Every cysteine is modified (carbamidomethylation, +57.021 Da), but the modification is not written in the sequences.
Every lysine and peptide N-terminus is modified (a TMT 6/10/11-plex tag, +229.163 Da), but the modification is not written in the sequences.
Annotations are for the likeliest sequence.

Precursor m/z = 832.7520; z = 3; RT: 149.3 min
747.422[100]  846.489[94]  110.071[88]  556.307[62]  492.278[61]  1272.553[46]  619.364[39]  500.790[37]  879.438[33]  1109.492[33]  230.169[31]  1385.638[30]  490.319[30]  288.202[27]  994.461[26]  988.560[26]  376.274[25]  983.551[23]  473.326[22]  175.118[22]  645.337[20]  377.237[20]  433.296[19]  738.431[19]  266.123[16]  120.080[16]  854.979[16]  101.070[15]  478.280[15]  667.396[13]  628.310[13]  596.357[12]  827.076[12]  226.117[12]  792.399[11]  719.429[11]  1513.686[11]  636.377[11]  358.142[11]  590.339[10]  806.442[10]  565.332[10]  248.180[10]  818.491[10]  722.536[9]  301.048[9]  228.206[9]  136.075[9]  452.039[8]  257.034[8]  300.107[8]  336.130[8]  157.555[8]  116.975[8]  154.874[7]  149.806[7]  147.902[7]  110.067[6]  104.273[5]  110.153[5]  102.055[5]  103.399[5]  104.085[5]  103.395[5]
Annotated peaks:
747.422,b4+
846.489,b5+
110.071,imm H
556.307,b7++
492.278,b6++
1272.553,y10+
619.364,b3+
879.438,y7+
1109.492,y9+
230.169,whole tag
1385.638,y11+
490.319,b2+
288.202,y2+
994.461,y8+
983.551,b6+
175.118,y1+
645.337,y5+
377.237,b1+
266.123,int HQ
120.080,imm F
101.070,imm Q
628.310,y5-NH3+
827.076,p-NH3+++
792.399,y6+
719.429,a4+
1513.686,y12+
358.142,int PME
818.491,a5+
136.075,imm Y
102.055,imm E
Sequences that fit: {"FLEQVHQLYDDSFPMEIR": "99%"}
Modifications: only the fixed ones | Chemical formula: C111[13C]4H171N26[15N]O33S | Precursor mass error: -0.6 ppm | Bonds covered: 15 of 17 | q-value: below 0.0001 | From protein: Signal transducer and activator of transcription (STAT1, A0ABI7ZKF4) | Organism: Felis catus | Observed mass: 2495.234 Da | Order taken from the database: P14-E16

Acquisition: The sample derives from Felis catus. Sample details: material: kidney cortex. Protein digestion was performed with trypsin. Note that the instrument was Orbitrap Fusion Lumos.